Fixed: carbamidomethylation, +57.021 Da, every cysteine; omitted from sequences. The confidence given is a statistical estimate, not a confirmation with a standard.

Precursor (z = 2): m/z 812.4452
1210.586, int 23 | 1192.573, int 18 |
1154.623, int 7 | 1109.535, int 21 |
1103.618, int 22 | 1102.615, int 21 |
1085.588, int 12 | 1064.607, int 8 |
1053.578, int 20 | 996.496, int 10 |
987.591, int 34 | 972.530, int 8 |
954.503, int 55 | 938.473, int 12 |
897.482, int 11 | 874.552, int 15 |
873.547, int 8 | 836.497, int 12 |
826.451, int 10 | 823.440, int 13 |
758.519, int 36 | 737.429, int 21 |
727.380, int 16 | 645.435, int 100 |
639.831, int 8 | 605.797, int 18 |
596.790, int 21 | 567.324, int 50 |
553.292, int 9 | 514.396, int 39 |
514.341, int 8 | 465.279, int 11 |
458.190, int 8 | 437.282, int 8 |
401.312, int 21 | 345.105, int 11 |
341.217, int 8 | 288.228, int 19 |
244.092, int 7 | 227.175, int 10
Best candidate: ILNETVGAVFEYLR
Estimated probability: 90%
Mods: none
Chemical formula: C75H118N18O22
Cleavages seen: 8 of 13
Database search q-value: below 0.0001
Measured neutral mass: 1622.876 Da
Order not shown by the fragments: F10-R14
Peak identities:
b2	227.175
b3	341.217
b5-H2O	553.292
y5	727.380
y6	826.451
y7	897.482
y8	954.503
y9	1053.578
y10	1154.623

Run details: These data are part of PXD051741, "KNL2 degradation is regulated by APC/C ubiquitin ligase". Taxon: Arabidopsis thaliana. Sample conditions: extract: IgG bead affinity purification, in-gel tryptic digest. Enzymatic digestion was performed using trypsin. The mass spectrometer was maXis.